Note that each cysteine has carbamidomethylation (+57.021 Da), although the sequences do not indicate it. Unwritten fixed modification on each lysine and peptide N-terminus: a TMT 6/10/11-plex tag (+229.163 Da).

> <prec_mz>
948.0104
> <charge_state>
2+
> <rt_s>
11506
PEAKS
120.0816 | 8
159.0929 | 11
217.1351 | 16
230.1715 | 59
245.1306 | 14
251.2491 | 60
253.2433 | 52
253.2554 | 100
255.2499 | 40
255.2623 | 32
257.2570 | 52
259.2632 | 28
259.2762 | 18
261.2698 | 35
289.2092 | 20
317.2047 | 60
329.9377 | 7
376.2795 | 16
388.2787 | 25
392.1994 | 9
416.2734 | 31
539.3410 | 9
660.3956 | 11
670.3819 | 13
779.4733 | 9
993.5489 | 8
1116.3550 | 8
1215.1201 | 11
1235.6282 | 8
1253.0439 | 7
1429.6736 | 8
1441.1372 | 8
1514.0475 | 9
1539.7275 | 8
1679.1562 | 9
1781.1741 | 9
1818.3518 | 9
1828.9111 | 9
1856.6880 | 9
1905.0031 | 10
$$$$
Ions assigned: 376.2795 = y1+ +K; 539.3410 = y2+ +Y; 670.3819 = y3+ +M; 1235.6282 = y7+; 317.2047 = b1+ +S; 416.2734 = b2+ +V; 660.3956 = b4+ +PF; 993.5489 = b6+ +FW; 289.2092 = a1+; 388.2787 = a2+; 392.1994 = internal-PFF; 120.0816 = imm F; 159.0929 = imm W; 230.1715 = tag ion
Candidate: SVPFFWTMMYK [99%]
Modifications: only the fixed ones
Molecular formula: C87[13C]8H137N15[15N]2O19S2
Explained intensity: 33%
Bond coverage: 7 of 10
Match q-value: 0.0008
Measured neutral mass: 1894.006 Da
Order taken from the database: P3-F4, F5-W6, T7-M8

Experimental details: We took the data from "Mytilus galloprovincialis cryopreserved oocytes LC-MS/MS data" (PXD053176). The sample derives from Mytilus galloprovincialis. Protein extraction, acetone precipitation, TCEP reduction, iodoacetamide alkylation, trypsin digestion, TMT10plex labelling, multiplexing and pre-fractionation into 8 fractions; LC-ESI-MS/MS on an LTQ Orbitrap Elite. Recorded for this sample: material: oocytes; multiplexed conditions: seawater control, DMSO 1.5 M, ethylene glycol 1.5 M, each cryoprotectant with flash freezing or monitored slow freezing; fraction: 8. Enzyme used for proteolysis: trypsin. Data were collected on LTQ Orbitrap Elite.